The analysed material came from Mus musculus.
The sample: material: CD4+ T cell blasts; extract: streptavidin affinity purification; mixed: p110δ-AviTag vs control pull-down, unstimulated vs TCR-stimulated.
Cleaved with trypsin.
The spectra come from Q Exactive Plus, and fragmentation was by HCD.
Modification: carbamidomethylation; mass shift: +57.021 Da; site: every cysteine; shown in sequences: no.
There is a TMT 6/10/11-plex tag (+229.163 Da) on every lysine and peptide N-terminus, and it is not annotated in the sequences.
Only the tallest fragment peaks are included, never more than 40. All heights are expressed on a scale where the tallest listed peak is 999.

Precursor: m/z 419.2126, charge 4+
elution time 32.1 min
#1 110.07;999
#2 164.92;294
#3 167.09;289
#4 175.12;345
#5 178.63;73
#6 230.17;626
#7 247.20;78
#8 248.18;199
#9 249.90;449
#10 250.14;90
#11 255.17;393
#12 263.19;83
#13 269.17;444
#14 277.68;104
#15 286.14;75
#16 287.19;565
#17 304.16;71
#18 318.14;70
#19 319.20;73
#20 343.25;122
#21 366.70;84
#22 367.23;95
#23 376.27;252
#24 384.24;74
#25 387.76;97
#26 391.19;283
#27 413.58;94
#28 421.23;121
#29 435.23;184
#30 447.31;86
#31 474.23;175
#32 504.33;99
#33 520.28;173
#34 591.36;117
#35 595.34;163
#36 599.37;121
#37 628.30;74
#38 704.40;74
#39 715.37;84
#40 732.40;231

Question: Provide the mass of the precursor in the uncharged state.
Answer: That works out to 1672.821 Da: (m/z − 1.00728) × 4.

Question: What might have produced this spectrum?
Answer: GPPNHHLGPM[Oxidation]SER [99%]

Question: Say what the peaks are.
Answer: 175.12 y1, 304.16 y2, 391.19 y3, 318.14 y5++, 287.19 b1, 384.24 b2, 595.34 b4, 732.40 b5, 366.70 b5++, 435.23 b6++, 520.28 b8++, 474.23 y4-CH4SO, 286.14 y5-CH4SO++, 628.30 y6-CH4SO, 715.37 b5-NH3, 704.40 a5, 110.07 immonium H, 230.17 cleaved tag

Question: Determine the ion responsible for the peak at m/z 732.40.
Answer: At m/z 732.40: b5, corresponding to the first 5 residues (GPPNH), charge 1+.

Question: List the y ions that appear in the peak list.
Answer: y1, y2, y3 and y5.